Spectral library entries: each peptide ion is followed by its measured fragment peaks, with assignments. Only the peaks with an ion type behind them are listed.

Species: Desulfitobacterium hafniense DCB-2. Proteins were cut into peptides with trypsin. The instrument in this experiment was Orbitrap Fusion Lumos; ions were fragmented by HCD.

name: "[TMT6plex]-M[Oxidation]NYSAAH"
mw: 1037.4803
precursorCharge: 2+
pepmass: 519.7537
mz_values: [156.078, 110.072, 748.392, 677.354, 819.430, 227.116, 230.172, 590.319, 427.255, 136.077, 741.353, 812.391, 209.105, 491.254, 883.427, 654.316, 298.155]
intensity_values: [1.00, 0.56, 0.39, 0.31, 0.19, 0.15, 0.14, 0.10, 0.09, 0.09, 0.08, 0.08, 0.07, 0.07, 0.06, 0.04, 0.04]
ann: ["y1+", "H immonium", "b5-CH4SO+", "b4-CH4SO+", "b6-CH4SO+", "y2+", "cleaved tag", "b3-CH4SO+", "b2-CH4SO+", "Y immonium", "b4+", "b5+", "y2-H2O+", "b2+", "b6+", "b3+", "y3+"]
Estimated probability: 98%